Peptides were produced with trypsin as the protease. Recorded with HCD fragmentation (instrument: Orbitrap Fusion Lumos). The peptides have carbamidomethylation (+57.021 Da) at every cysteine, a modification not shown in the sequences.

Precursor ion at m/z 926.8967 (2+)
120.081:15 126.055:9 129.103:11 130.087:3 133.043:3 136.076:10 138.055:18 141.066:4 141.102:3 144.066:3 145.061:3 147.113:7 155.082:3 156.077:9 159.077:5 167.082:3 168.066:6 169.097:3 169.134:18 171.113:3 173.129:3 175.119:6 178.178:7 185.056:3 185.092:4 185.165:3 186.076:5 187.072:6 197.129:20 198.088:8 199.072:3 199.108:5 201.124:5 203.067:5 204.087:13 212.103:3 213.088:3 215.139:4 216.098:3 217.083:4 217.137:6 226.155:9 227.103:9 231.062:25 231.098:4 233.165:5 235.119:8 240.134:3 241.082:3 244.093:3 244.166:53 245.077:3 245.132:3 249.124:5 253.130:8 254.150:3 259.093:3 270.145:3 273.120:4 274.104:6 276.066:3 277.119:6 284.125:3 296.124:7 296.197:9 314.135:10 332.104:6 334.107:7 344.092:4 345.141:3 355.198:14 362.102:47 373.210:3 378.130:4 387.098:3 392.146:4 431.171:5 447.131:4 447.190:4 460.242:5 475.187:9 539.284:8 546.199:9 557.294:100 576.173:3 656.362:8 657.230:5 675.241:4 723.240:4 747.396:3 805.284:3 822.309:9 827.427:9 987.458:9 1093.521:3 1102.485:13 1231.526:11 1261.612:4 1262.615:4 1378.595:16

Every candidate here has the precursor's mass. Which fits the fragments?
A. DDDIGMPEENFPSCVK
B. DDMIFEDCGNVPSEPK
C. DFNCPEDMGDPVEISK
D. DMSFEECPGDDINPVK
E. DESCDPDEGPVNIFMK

Choice B, DDMIFEDCGNVPSEPK.

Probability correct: 99%
Peak annotations: 557.294 -> y(5), 244.166 -> y(2), 362.102 -> b(3), 231.062 -> b(2), 197.129 -> internal VP, 169.134 -> internal VP-28, 1378.595 -> y(12), 120.081 -> immonium F, 355.198 -> y(3)-18, 1102.485 -> y(10), 1231.526 -> y(11), 129.103 -> y(1)-18, 314.135 -> internal PSE, 987.458 -> y(9), 475.187 -> b(4), 226.155 -> y(2)-18, 827.427 -> y(8), 227.103 -> internal EP, 656.362 -> y(6), 539.284 -> y(5)-18, 296.124 -> internal PSE-18, 334.107 -> a(3), 147.113 -> y(1), 277.119 -> internal FE, 217.137 -> internal MI-28, 332.104 -> internal CGN, 431.171 -> internal CGNV, 203.067 -> a(2), 460.242 -> y(4), 249.124 -> internal FE-28, 199.108 -> internal EP-28, 447.131 -> internal DCGN, 392.146 -> internal FED, 185.092 -> internal PS, 447.190 -> a(4), 344.092 -> b(3)-18, 217.083 -> internal SE, 245.077 -> internal ED, 167.082 -> internal PS-18, 276.066 -> internal DC, 133.043 -> immonium C(cam), 199.072 -> internal SE-18, 245.132 -> internal MI, 130.087 -> y(1)-17, 373.210 -> y(3)